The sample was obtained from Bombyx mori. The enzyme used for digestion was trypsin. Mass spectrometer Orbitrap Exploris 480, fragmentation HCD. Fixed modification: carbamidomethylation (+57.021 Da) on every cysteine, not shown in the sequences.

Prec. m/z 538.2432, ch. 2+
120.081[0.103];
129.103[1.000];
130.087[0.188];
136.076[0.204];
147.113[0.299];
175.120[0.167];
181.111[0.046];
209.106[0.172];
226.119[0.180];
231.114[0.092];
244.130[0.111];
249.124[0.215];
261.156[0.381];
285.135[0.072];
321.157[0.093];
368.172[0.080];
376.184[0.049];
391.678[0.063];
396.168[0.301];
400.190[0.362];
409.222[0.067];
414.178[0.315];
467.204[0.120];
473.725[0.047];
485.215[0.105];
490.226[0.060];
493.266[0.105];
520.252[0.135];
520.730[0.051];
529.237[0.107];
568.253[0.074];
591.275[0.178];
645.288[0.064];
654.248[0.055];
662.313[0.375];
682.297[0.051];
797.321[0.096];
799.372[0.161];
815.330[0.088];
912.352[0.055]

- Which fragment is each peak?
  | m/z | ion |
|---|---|
| 147.113 | y1 +K |
| 261.156 | y2 +N |
| 376.184 | y3 +D |
| 490.226 | y4 +N |
| 591.275 | y5 +T |
| 662.313 | y6 +A |
| 799.372 | y7 +H |
| 400.190 | y7++ |
| 473.725 | y8++ +F |
| 414.178 | b3 +EFH |
| 485.215 | b4 +A |
| 815.330 | b7 +TND |
| 129.103 | y1-H2O |
| 130.087 | y1-NH3 |
| 244.130 | y2-NH3 |
| 645.288 | y6-NH3 |
| 391.678 | y7-NH3++ |
| 396.168 | b3-H2O |
| 467.204 | b4-H2O |
| 568.253 | b5-H2O |
| 682.297 | b6-H2O |
| 797.321 | b7-H2O |
| 912.352 | b8-NH3 |
| 249.124 | a2 |
| 529.237 | precursor-H2O++ |
| 181.111 | internal HA-CO |
| 209.106 | internal HA |
| 285.135 | internal FH |
| 120.081 | imm. F |

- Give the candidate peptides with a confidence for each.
  EFHATNDNK [near certain]

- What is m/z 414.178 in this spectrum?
  It is b3 at m/z 414.178: the first 3 residues (EFH), charge 1+.

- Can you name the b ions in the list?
  b3, b4 and b7.

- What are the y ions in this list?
  y1, y2, y3, y4, y5, y6, y7 and y8.

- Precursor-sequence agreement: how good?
  Compared with the calculated m/z (538.2438), the error amounts to -1.1 ppm.